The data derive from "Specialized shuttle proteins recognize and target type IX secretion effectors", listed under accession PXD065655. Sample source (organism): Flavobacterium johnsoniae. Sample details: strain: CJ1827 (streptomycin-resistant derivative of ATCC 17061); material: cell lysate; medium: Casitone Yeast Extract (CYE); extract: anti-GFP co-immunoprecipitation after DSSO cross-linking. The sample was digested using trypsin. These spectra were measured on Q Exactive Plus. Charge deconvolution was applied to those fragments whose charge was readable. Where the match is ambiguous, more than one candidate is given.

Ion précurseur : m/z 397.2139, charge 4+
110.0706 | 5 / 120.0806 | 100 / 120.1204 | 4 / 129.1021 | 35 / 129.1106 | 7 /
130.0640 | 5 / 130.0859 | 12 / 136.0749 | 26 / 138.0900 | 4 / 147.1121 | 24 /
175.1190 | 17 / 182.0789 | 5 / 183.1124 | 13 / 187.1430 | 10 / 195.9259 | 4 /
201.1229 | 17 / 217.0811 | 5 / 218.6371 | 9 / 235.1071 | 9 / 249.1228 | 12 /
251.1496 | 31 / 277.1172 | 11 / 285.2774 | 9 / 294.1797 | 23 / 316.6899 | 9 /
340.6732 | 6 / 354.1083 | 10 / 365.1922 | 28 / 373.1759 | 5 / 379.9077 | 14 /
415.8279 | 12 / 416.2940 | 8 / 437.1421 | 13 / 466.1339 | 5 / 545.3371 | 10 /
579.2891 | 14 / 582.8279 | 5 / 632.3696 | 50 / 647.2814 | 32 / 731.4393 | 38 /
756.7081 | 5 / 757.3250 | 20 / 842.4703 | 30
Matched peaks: H immonium = 110.07, F immonium = 120.08, y1 = 175.12, int(SE) = 217.08, int(FE-CO) = 249.12, b2 = 251.15, int(FE) = 277.12, y5(2+) = 316.69, b3 = 365.19, y3 = 416.29, y4 = 545.34, b5 = 579.29, y5 = 632.37, y6 = 731.44, y7-H2O = 842.47
Match: LHNVDFEVSEIKR
Reliability: 99%
Chemical formula: C70H112N20O22
Monoisotopic mass: 1584.8260 Da
Error: +0.3 ppm
Intensity explained: 52%
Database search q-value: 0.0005
From protein: TonB-dependent Receptor Plug Domain (SAMN05444388_11584, A0A1M5V145)
Location: 329-341
Organism: Flavobacterium johnsoniae
Order taken from the database: L1-H2, V4-D5, F6-E7, I11-K12